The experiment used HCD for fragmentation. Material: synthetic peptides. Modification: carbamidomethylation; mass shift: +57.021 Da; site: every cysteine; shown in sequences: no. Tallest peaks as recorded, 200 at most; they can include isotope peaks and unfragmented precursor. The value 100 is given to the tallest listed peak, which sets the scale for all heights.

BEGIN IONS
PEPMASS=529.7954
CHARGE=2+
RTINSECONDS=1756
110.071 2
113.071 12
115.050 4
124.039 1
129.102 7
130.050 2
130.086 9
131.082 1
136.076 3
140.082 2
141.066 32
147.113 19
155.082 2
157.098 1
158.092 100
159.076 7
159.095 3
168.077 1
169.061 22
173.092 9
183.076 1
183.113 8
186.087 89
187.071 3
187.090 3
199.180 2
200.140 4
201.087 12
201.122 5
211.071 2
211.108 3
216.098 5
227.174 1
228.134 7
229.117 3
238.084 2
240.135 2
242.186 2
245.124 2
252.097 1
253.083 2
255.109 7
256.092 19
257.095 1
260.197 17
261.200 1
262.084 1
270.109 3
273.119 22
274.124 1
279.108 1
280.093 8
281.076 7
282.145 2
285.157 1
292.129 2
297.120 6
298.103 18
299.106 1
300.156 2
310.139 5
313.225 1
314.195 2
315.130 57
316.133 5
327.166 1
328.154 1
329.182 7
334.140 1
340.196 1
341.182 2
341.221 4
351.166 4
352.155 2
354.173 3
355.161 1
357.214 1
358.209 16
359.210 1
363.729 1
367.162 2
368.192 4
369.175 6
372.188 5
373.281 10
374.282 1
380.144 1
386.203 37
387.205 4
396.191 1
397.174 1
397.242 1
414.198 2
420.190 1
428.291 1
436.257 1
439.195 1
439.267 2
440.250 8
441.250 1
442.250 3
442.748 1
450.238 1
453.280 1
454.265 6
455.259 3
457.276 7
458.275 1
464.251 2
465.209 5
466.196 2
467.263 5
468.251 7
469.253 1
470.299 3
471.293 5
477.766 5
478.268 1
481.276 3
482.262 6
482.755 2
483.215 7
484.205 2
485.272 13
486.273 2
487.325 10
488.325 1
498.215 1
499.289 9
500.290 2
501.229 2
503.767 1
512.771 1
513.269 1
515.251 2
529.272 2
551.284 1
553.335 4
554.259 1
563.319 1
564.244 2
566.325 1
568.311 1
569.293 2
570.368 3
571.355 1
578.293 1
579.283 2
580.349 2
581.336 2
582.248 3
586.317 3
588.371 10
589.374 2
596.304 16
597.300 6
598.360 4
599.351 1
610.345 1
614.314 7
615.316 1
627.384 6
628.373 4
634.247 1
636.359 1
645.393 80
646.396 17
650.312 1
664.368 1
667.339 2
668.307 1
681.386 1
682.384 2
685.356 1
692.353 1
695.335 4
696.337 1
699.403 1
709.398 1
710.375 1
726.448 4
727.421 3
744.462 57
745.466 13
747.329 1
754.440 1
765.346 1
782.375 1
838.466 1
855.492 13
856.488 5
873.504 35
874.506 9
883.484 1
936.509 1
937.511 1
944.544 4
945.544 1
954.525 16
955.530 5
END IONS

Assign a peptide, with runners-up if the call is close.
NAEVGTNLIK (confidence 0.99)

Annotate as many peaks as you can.
147.113 (y1) | 260.197 (y2) | 373.281 (y3) | 487.325 (y4) | 588.371 (y5) | 645.393 (y6) | 744.462 (y7) | 873.504 (y8) | 944.544 (y9) | 186.087 (b2) | 315.130 (b3) | 414.198 (b4) | 129.102 (y1-H2O) | 130.086 (y1-NH3) | 242.186 (y2-H2O) | 470.299 (y4-NH3) | 627.384 (y6-H2O) | 314.195 (y6-H2O 2+) | 726.448 (y7-H2O) | 363.729 (y7-H2O 2+) | 855.492 (y8-H2O) | 168.077 (b2-H2O) | 169.061 (b2-NH3) | 297.120 (b3-H2O) | 298.103 (b3-NH3) | 396.191 (b4-H2O) | 397.174 (b4-NH3) | 554.259 (b6-H2O) | 782.375 (b8-NH3) | 158.092 (a2) | 386.203 (a4) | 131.082 (internal GT-CO) | 141.066 (internal GT-H2O) | 157.098 (internal VG) | 159.076 (internal GT) | 173.092 (internal AE-CO) | 183.076 (internal AE-H2O) | 199.180 (internal LI-CO) | 200.140 (internal NL-CO) | 201.087 (internal AE) | 201.122 (internal EV-CO) | 211.108 (internal EV-H2O) | 216.098 (internal TN) | 227.174 (internal LI) | 228.134 (internal NL) | 229.117 (internal EV) | 255.109 (internal GTN-H2O) | 273.119 (internal GTN) | 282.145 (internal AEV-H2O) | 300.156 (internal AEV) | 329.182 (internal TNL) | 341.221 (internal NLI) | 372.188 (internal VGTN) | 159.095 (a2 isotope) | 187.090 (b2 isotope) | 261.200 (y2 isotope) | 274.124 (internal GTN isotope) | 299.106 (b3-NH3 isotope) | 316.133 (b3 isotope) | 374.282 (y3 isotope) | 387.205 (a4 isotope) | 488.325 (y4 isotope) | 589.374 (y5 isotope) | 646.396 (y6 isotope) | 745.466 (y7 isotope) | 856.488 (y8-H2O isotope) | 874.506 (y8 isotope) | 945.544 (y9 isotope)

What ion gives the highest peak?
It is a2 at m/z 158.092: the first 2 residues (NA), charge 1+, minus CO.

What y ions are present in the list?
y1, y2, y3, y4, y5, y6, y7, y8 and y9.